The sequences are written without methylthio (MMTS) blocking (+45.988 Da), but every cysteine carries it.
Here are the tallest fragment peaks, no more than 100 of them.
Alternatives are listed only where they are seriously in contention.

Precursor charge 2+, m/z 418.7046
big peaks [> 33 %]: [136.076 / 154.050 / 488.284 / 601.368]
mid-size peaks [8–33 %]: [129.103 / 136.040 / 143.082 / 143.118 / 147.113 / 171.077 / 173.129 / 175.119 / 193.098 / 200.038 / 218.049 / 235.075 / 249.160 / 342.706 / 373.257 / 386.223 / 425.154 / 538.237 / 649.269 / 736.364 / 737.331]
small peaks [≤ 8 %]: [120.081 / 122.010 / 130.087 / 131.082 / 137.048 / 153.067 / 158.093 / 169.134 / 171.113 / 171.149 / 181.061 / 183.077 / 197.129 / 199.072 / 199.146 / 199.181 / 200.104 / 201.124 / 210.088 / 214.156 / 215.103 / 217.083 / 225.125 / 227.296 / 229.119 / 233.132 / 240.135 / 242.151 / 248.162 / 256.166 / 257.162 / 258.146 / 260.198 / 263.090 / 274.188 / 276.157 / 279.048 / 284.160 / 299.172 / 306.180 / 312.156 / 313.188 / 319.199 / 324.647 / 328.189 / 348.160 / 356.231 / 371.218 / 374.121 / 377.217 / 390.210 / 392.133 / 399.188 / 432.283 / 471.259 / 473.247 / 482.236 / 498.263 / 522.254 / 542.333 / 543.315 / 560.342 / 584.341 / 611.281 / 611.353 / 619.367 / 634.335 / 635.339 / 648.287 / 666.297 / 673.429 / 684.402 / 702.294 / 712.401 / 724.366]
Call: VAQLCEK [90%]
Modified residues: only the fixed ones
Molecular formula: C34H61N9O11S2
Error: +1.7 ppm
Matched intensity: 14%
Bond coverage: 6 of 6
Observed mass: 835.395 Da
Fragment ions: 147.113 -> y1 +K | 276.157 -> y2 +E | 425.154 -> y3 +C | 538.237 -> y4 +L | 666.297 -> y5 +Q | 737.331 -> y6 +A | 171.113 -> b2 +VA | 299.172 -> b3 +Q | 129.103 -> y1-H2O | 130.087 -> y1-NH3 | 258.146 -> y2-H2O | 648.287 -> y5-H2O | 649.269 -> y5-NH3 | 324.647 -> y5-H2O^2 | 143.118 -> a2

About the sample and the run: Species: Arabidopsis thaliana. Recorded for this sample: strain: Col-0; material: seedlings, 7-day-old; extract: streptavidin pull-down of biotinylated proteins, on-bead trypsin digest. Protease used: trypsin. The instrument in this experiment was Orbitrap Exploris 480; ions were fragmented by HCD.